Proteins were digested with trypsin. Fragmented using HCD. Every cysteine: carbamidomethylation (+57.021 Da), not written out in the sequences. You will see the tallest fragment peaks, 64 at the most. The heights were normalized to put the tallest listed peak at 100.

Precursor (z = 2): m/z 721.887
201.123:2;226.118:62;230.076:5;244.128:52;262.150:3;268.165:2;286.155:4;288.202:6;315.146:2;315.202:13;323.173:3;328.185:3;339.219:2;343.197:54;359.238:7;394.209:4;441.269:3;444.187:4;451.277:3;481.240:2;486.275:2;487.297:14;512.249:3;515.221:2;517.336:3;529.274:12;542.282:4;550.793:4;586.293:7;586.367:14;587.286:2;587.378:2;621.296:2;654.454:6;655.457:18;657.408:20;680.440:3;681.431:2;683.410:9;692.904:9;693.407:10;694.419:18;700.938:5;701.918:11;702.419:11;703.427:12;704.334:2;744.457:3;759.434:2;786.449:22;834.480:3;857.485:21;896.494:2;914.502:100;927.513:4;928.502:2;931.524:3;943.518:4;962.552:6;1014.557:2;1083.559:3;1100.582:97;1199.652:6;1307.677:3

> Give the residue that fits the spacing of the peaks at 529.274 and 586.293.
Delta = 57.019; match: glycine (G) (residue mass 57.021).

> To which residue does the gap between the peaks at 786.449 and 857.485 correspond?
Observed difference: 71.036. Matching residue: alanine (A). Residue mass: 71.037.

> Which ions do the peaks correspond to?
288.202: y2
359.238: y3
487.297: y4
586.367: y5
657.408: y6
786.449: y7
857.485: y8
914.502: y9
1100.582: y10
550.793: y10++
1199.652: y11
244.128: b2
343.197: b3
529.274: b4
586.293: b5
896.494: y9-H2O
1083.559: y10-NH3
542.282: y10-NH3++
226.118: b2-H2O
315.202: a3
286.155: int VW
315.146: int WGA
444.187: int WGAE

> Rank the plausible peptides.
[Carbamyl]-SLVWGAEAVQALR
Probability: 0.99